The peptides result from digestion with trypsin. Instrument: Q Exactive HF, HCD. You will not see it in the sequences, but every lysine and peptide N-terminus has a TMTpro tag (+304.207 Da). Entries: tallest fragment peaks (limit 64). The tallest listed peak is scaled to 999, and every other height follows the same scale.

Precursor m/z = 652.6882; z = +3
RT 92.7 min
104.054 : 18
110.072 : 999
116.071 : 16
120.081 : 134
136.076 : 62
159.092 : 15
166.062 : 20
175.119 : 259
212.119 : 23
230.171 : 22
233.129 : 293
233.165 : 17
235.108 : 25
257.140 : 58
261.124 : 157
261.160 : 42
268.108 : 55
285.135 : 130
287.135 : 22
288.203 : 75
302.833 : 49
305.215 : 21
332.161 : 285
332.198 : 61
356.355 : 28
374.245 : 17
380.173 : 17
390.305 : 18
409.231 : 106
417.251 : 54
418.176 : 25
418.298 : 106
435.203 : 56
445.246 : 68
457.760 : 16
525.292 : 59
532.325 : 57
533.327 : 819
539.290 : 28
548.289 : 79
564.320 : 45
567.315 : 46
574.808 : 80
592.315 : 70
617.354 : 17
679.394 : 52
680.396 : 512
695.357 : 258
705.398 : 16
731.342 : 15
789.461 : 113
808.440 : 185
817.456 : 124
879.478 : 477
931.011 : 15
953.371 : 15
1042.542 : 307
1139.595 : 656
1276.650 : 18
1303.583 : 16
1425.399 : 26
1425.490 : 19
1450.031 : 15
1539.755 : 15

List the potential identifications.
LDFHPYAIFLMER
Confidence in the match: 0.99

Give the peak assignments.
110.072 imm(H), 533.327 b2, 1139.595 y9, 680.396 b3, 879.478 y7, 1042.542 y8, 233.129 PY-CO internal, 332.161 PYA internal, 175.119 y1, 695.357 y5, 808.440 y6, 261.124 PY internal, 120.081 imm(F), 285.135 FH internal, 817.456 b4, 789.461 a4, 409.231 b4++, 418.298 b1, 574.808 b7++, 548.289 y4, 592.315 PYAIF internal, 445.246 PYAI internal, 136.076 imm(Y), 332.198 AIF internal, 257.140 FH-CO internal, 435.203 y3, 261.160 IF internal, 539.290 b6++, 235.108 YA internal, 418.176 y3-NH3, 287.135 y2-NH3, 305.215 cleaved tag, 1276.650 y10, 104.054 imm(M), 390.305 a1, 374.245 IFL internal, 233.165 IF-CO internal, 705.398 PYAIFL internal, 457.760 b5++